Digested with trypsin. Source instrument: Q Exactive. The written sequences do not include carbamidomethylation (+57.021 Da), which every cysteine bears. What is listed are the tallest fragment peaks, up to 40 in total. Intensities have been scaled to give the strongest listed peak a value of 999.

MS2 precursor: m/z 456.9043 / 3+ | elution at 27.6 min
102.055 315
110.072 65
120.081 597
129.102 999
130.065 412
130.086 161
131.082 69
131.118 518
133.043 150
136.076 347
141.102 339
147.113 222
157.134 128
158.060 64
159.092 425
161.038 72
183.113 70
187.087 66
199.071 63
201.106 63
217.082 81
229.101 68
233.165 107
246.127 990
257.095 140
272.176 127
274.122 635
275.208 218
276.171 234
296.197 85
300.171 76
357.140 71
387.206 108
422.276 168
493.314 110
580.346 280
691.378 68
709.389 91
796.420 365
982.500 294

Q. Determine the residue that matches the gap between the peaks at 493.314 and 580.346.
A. The separation is 87.032, consistent with serine (S) at residue mass 87.032.

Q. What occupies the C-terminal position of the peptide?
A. K (lysine).

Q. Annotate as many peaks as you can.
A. 102.055 [imm. E] | 120.081 [imm. F] | 129.102 [y1-H2O] | 130.086 [y1-NH3] | 133.043 [imm. C(cam)] | 147.113 [y1] | 159.092 [imm. W] | 199.071 [SE-H2O internal] | 217.082 [SE internal] | 246.127 [a2] | 272.176 [IW-CO internal] | 274.122 [b2] | 275.208 [y2] | 276.171 [FK internal] | 300.171 [IW internal] | 387.206 [b3] | 422.276 [y3] | 493.314 [y4] | 580.346 [y5] | 691.378 [y6-H2O] | 709.389 [y6] | 796.420 [y7] | 982.500 [y8]

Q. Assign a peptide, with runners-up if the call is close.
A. LCIWSESAFKK, confident, 99%